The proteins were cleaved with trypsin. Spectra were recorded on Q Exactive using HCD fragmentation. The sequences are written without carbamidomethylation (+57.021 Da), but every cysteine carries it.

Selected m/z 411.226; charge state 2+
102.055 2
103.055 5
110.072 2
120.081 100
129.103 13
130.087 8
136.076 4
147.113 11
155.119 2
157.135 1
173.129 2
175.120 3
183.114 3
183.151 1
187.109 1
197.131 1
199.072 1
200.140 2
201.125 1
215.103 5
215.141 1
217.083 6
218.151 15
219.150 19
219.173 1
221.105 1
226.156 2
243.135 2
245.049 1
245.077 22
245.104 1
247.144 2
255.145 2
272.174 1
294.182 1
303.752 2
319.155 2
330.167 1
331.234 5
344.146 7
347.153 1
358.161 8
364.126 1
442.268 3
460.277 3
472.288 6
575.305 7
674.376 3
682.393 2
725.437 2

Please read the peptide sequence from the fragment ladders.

The 2+ precursor ion, m/z 411.226, has neutral mass 820.437 Da.

Reading from the C-terminal end, the y series starts at water plus a proton (19.018):
y1 147.113: +128.095 = K
y2 218.151: +71.038 = A
y3 331.234: +113.083 = L/I
y4 460.277: +129.043 = E
y5 575.305: +115.028 = D
y6 674.376: +99.071 = V
Remainder from the last y ion to MH+: 147.07 = F

The matching peptide is FVDELAK; 820.433 Da is its calculated mass. These steps cannot tell L from I.

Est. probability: 99%
Peak identities:
Imm-E: 102.055
Imm-F: 120.081
y1-H2O: 129.103
y1-NH3: 130.087
y1: 147.113
int(VD-CO): 187.109
y2-H2O: 200.140
y2-NH3: 201.125
int(VD): 215.103
int(EL-CO): 215.141
int(DE-CO): 217.083
y2: 218.151
a2: 219.150
int(EL): 243.135
int(DE): 245.077
b2: 247.144
y3: 331.234
int(VDE): 344.146
int(DEL): 358.161
y4-H2O: 442.268
y4: 460.277
y5: 575.305
y6: 674.376